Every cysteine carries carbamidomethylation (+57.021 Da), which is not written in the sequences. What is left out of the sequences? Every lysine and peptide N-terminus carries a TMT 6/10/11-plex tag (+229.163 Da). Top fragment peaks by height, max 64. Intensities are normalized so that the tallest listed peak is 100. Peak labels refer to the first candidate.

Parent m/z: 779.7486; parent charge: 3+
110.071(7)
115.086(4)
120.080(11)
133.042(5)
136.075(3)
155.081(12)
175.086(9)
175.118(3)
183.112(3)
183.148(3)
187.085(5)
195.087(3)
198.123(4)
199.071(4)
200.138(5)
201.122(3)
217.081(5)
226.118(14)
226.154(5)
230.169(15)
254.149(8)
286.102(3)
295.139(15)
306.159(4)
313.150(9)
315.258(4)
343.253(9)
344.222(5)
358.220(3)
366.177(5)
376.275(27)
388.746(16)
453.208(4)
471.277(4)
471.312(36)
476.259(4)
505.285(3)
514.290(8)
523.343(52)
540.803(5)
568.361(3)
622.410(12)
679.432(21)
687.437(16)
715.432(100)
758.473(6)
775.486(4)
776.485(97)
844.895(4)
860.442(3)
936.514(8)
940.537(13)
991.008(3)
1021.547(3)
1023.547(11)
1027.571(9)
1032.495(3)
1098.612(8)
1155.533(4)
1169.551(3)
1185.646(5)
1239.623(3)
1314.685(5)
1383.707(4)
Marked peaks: [(376.275, "y1"), (523.343, "y2"), (622.410, "y3"), (679.432, "y4"), (776.485, "y5"), (388.746, "y5^2+"), (936.514, "y6"), (1023.547, "y7"), (1239.623, "y9"), (343.253, "b1"), (471.312, "b2"), (568.361, "b3"), (715.432, "b4"), (940.537, "b6"), (1027.571, "b7"), (1098.612, "b8"), (1185.646, "b9"), (1314.685, "b10"), (1383.707, "b11-H2O"), (315.258, "a1"), (687.437, "a4"), (155.081, "int. PG"), (198.123, "int. QP-CO"), (199.071, "int. SE-H2O"), (217.081, "int. SE"), (226.118, "int. QP"), (254.149, "int. PGV"), (295.139, "int. PQS-H2O"), (313.150, "int. PQS"), (120.080, "imm. F"), (133.042, "imm. C(cam)"), (230.169, "cleaved tag")]
Best candidate: IQPFPQSASESCPGVFK
How sure: 99%
Formula: C100[13C]8H167N23[15N]2O30S
Precursor mass error: -0.0 ppm
Matched intensity: 81%
Cleavages seen: 15 of 16
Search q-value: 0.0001
Residues whose order the peaks leave open: P5-Q6

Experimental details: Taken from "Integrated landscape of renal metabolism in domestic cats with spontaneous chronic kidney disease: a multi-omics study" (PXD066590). Sample source (organism): Felis catus. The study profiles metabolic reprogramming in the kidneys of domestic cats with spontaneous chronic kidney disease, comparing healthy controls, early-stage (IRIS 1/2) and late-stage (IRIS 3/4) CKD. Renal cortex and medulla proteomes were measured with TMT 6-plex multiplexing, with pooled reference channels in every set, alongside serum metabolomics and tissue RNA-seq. Sample conditions: material: kidney cortex. Proteins were digested with trypsin. Source instrument: Orbitrap Fusion Lumos.